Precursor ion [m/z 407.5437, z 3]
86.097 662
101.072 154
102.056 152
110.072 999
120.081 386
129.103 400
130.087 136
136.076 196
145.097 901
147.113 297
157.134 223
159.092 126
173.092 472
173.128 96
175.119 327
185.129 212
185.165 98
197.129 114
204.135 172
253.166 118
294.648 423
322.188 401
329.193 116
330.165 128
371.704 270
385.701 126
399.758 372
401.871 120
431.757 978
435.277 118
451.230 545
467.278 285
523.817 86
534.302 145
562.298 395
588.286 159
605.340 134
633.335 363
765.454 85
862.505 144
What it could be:
  LRYEAHEFR (confidence 0.99)
Molecular formula: C55H81N17O15
Calculated monoisotopic mass: 1219.6098 Da
Intensity explained: 50%
Bonds covered: 5 of 8
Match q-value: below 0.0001
Protein match: Proteasome subunit alpha type (Esi_0188_0013, D7FPB2)
Residues: 92-100
Measured neutral mass: 1219.609 Da
Order taken from the database: L1-E4
What each peak is: 86.097 is imm. L/I; 102.056 is imm. E; 110.072 is imm. H; 120.081 is imm. F; 136.076 is imm. Y; 175.119 is y1; 253.166 is b2-17; 294.648 is y4^2; 322.188 is y2; 330.165 is y5^2; 385.701 is b6^2; 401.871 is p-17^3; 451.230 is y3; 534.302 is a4; 562.298 is b4; 588.286 is y4; 605.340 is a5; 633.335 is b5

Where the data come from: The biological material was derived from Ectocarpus siliculosus. Sample conditions: strain: Ec32; material: histones from isolated nuclei; extract: acid-extracted histones, SDS-PAGE gel band, protease digest. Protease for the digest: trypsin. Recorded with HCD fragmentation (instrument: Q Exactive HF-X).